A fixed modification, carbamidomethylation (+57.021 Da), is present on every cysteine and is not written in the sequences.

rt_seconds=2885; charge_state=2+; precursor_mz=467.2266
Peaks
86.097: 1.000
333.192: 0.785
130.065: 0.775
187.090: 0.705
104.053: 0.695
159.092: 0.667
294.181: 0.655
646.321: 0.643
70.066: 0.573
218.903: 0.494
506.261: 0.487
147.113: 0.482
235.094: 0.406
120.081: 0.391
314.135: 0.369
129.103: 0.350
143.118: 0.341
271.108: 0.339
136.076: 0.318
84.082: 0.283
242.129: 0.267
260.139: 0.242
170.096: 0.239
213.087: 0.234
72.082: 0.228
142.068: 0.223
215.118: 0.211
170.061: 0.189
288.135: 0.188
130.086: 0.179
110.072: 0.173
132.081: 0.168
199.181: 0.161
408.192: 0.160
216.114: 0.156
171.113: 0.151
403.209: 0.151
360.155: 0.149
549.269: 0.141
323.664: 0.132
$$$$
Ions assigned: y1 +K (147.11) | y2 +W (333.19) | y4 +TD (549.27) | y5 +P (646.32) | y5(2+) (323.66) | b2 +WT (288.14) | y1-H2O (129.10) | y1-NH3 (130.09) | a2 (260.14) | PTD internal (314.14) | P immonium (70.07) | K-NH3 immonium (84.08) | W immonium (159.09)
Best hit: WTPTDWK
Certainty: firm
Next best: -
Monoisotopic mass: 932.4392 Da
Precursor error: -0.6 ppm
Bond coverage: 4 of 6
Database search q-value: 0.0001
Observed mass: 932.439 Da

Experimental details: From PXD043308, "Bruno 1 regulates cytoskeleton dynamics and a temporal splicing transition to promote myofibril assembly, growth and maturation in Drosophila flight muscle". Sample origin: Drosophila melanogaster. Recorded for this sample: material: flight muscle. Peptides were generated by digestion with trypsin. For these measurements the instrument was Q Exactive HF and fragmentation was done by HCD.